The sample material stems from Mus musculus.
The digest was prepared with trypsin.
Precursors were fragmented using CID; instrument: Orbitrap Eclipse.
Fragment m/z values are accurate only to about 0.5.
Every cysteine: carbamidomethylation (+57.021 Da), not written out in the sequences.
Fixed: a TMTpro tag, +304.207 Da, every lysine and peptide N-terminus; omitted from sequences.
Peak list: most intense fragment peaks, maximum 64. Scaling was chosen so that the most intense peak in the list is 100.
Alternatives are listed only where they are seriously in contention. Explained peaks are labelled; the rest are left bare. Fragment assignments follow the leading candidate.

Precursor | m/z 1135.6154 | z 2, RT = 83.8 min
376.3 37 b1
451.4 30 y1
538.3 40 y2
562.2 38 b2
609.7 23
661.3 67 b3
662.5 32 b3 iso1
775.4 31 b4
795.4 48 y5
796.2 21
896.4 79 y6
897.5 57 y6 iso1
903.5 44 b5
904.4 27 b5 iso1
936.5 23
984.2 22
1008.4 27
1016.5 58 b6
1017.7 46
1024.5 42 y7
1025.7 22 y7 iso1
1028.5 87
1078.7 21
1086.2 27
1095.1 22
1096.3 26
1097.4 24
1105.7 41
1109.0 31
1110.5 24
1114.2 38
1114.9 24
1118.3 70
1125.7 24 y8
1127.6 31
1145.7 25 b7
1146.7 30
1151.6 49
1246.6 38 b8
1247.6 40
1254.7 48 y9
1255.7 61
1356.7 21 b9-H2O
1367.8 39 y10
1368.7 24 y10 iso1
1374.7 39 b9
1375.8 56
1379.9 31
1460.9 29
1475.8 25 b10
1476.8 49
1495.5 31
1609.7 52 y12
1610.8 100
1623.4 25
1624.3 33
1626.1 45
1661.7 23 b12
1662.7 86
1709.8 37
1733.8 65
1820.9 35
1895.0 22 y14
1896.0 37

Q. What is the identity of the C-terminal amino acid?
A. It is lysine (K).

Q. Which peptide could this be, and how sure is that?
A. AWVNQLETQTGEASK, probability 0.99